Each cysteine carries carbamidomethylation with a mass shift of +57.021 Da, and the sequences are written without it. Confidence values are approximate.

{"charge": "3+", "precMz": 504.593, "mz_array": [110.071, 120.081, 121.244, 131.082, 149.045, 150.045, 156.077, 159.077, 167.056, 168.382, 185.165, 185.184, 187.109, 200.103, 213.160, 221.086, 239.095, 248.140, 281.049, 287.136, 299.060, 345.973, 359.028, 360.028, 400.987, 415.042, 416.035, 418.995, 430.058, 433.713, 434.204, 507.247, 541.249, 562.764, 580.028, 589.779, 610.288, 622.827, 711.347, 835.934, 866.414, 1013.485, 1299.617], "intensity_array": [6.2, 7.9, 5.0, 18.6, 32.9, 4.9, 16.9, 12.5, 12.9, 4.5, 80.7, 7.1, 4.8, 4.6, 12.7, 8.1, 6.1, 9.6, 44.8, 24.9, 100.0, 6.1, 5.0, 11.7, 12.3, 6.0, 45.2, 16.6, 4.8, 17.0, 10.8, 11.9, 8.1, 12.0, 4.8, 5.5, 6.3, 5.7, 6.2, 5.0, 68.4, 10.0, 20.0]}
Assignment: LVSAQFPIDHFTH [moderate]
Neutral mass: 1510.757 Da
Interpreted peaks: immonium H = 110.071; immonium F = 120.081; y1 = 156.077; a2 = 185.165; b2 = 213.160; internal-SAQ = 287.136; y7^2+ = 433.713; internal-SAQF = 434.204; y8^2+ = 507.247; y4 = 541.249; y9-NH3^2+ = 562.764; internal-PIDHFT = 711.347; y7 = 866.414; y8 = 1013.485; y11 = 1299.617

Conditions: The sample was obtained from Homo sapiens. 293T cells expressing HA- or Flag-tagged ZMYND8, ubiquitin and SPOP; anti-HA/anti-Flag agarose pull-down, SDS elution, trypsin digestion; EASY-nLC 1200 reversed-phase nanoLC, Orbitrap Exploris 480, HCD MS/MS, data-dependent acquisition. Recorded for this sample: strain: HEK293T; material: cell lysate immunoprecipitate; genotype: overexpression of tagged ZMYND8, ubiquitin and SPOP. Peptides were generated by digestion with trypsin. Fragment m/z values are singly charged equivalents where a charge could be assigned, and as recorded otherwise.